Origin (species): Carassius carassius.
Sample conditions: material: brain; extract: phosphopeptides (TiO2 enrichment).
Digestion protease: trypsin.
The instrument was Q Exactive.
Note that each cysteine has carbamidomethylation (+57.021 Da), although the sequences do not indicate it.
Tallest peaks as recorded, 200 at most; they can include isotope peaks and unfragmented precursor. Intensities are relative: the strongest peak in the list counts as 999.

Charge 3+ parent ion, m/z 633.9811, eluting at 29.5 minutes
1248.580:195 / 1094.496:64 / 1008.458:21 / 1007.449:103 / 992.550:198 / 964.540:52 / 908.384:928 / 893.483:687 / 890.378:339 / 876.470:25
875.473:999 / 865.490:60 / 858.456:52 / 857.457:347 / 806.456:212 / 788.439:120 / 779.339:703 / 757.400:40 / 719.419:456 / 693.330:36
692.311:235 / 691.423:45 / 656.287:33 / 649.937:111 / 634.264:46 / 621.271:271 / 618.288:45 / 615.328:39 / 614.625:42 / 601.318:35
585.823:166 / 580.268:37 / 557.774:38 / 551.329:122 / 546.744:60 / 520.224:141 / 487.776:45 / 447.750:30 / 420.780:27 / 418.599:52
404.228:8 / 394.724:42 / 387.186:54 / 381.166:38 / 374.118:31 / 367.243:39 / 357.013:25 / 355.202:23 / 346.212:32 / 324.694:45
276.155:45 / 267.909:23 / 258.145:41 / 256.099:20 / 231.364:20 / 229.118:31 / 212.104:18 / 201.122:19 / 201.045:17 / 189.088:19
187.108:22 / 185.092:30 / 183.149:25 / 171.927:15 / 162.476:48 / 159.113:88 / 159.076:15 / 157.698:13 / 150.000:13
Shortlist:
1. PIRPSPASSVESATDEEK | 0.99
Modifications: none
Precursor mass error: -0.4 ppm
Intensity explained: 77%
Cleavages seen: 12 of 17
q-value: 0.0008
Precursor neutral mass: 1898.921 Da
Residues the ladder does not order: P1-R3, P4-S5, D15-E16, E17-K18
Assignments:
y2 276.16
y4 520.22
y5 621.27
y6 692.31
y7 779.34
y8 908.38
y9 1007.45
b3 367.24
b5 551.33
b6(2+) 324.69
b7 719.42
b8 806.46
b9 893.48
b10 992.55
y2-H2O 258.15
y3-H2O 387.19
y7-H2O(2+) 381.17
y8-H2O 890.38
b8-H2O 788.44
b8-H2O(2+) 394.72
b9-H2O 875.47
b10-H2O(2+) 487.78
a2 183.15
a7 691.42
a9 865.49
internal AS 159.08
internal SV-CO 159.11
internal PS 185.09
internal SV 187.11
internal VE-CO 201.12
internal VE 229.12
internal DEE 374.12
b9-H2O 13C 876.47
y9 13C 1008.46